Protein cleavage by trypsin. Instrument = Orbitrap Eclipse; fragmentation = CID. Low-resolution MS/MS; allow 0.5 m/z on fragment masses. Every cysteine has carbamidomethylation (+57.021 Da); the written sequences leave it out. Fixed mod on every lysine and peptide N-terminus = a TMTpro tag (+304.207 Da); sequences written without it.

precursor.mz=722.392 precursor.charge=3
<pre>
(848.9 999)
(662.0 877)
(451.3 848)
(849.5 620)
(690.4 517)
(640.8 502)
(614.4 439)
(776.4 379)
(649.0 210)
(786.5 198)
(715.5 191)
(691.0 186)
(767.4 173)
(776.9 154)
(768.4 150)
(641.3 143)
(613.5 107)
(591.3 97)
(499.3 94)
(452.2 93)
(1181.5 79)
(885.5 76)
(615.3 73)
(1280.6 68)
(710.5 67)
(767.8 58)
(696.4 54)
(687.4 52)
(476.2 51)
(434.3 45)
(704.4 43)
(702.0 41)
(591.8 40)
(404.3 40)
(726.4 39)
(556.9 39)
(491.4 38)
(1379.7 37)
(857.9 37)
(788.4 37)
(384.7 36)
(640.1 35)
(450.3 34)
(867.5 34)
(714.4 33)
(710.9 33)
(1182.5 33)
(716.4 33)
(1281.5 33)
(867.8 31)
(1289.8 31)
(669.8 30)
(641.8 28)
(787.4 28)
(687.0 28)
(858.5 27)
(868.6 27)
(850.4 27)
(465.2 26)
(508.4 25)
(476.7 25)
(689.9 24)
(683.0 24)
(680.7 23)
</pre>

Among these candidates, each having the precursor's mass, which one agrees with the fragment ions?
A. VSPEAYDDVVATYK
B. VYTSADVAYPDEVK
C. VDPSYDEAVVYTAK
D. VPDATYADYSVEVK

It is A, VSPEAYDDVVATYK. In terms of matched b and y ions, the counts are 12 for A, 2 for B, 7 for C and 5 for D.

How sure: confident, 99%
Explained peaks:
y(1)+ 451.3
y(2)+ 614.4
y(3)+ 715.5
y(4)+ 786.5
y(5)+ 885.5
b(1)+ 404.3
b(2)+ 491.4
b(5)+ 788.4
b(8)+ 1181.5
b(8)++ 591.3
b(9)+ 1280.6
b(9)++ 640.8
b(10)+ 1379.7
b(10)++ 690.4
b(12)++ 776.4
b(12)-H2O++ 767.4
b(13)-H2O++ 848.9
y(1)+ iso1 452.2
y(2)+ iso1 615.3
y(3)+ iso1 716.4
y(4)+ iso1 787.4
b(8)+ iso1 1182.5
b(9)+ iso1 1281.5